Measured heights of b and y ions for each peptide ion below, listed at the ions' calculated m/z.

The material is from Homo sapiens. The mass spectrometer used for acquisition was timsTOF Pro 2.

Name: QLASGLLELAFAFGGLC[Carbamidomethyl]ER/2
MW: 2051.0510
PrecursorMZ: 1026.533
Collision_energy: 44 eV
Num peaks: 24
242.150 79 b2
304.162 34 y2
313.187 31 b3
400.219 39 b4
457.241 42 b5
464.192 31 y3
570.325 68 b6
577.276 24 y4
634.298 51 y5
683.409 30 b7
691.319 100 y6
812.451 11 b8
838.388 22 y7
909.425 34 y8
925.535 44 b9
996.572 65 b10
1056.493 44 y9
1127.530 91 y10
1143.641 10 b11
1214.678 12 b12
1240.614 10 y11
1369.657 10 y12
1482.741 22 y13
1652.846 44 y15

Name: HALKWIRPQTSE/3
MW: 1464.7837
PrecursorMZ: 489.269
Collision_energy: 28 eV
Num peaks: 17
209.103 45 b2
235.092 32 y2
322.187 35 b3
375.227 59 b6++
450.282 35 b4
453.277 92 b7++
501.803 14 b8++
561.251 29 y5
565.833 92 b9++
616.357 100 b10++
629.351 74 y10++
636.362 77 b5
659.873 77 b11++
717.353 28 y6
830.437 27 y7
905.547 13 b7
1016.516 86 y8

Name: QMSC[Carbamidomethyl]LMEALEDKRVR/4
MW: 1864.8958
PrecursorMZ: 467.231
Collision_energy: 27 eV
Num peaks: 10
337.209 47 y5++
401.730 71 y6++
458.272 35 y7++
493.791 100 y8++
507.169 26 b4
558.312 52 y9++
558.383 20 y4
620.253 49 b5
623.832 23 y10++
673.410 33 y5

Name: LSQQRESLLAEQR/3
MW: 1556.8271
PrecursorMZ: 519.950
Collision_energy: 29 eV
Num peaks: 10
303.178 90 y2
432.220 33 y3
503.257 89 y4
615.333 12 y10++
616.341 46 y5
679.363 89 y11++
722.879 100 y12++
829.416 69 b7
942.500 30 b8
945.500 54 y8